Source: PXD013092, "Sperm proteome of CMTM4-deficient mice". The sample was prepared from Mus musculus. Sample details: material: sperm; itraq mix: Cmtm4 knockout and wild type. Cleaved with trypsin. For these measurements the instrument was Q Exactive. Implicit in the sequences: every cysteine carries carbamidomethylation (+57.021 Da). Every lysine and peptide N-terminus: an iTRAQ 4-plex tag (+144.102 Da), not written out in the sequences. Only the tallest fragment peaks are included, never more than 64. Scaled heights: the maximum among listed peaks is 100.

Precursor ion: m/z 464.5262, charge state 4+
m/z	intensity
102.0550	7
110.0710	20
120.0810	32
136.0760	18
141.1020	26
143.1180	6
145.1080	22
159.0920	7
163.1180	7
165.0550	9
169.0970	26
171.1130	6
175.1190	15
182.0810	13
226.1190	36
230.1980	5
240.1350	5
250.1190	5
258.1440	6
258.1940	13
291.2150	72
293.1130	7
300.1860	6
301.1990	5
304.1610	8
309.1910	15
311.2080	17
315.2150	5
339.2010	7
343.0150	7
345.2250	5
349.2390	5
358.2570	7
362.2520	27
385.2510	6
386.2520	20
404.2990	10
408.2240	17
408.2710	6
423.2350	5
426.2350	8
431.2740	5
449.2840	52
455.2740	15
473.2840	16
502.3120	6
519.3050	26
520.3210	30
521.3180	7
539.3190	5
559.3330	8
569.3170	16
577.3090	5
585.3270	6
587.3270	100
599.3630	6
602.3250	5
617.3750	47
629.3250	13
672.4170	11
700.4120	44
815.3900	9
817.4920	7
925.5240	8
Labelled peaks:
mz,ion
291.2150,y_1
362.2520,y_2
449.2840,y_3
520.3210,y_4
617.3750,y_5
309.1910,y_5^2
817.4920,y_7
258.1940,b_1
315.2150,b_2
386.2520,b_3
473.2840,b_4
587.3270,b_5
700.4120,b_6
925.5240,b_9
345.2250,y_2-NH3
431.2740,y_3-H2O
502.3120,y_4-H2O
599.3630,y_5-H2O
300.1860,y_5-H2O^2
455.2740,b_4-H2O
569.3170,b_5-H2O
230.1980,a_1
358.2570,a_3
559.3330,a_5
672.4170,a_6
141.1020,internal PA-CO
143.1180,internal GI-CO
169.0970,internal PA
171.1130,internal GI
226.1190,internal PAG
240.1350,internal GIS-H2O
258.1440,internal GIS
339.2010,internal LPAG
426.2350,internal PAGIS
539.3190,internal PAGISL
145.1080,intact tag
Top hit: LGASNLPAGISLPASAK (almost certain, 99%)
PTMs: only the fixed ones | Formula: C77[13C]6H143N21[15N]2O24 | Calculated mass: 1854.0818 Da | Matched intensity: 70% | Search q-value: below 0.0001 | Species: Mus musculus | Order taken from the database: P7-G9, S11-L12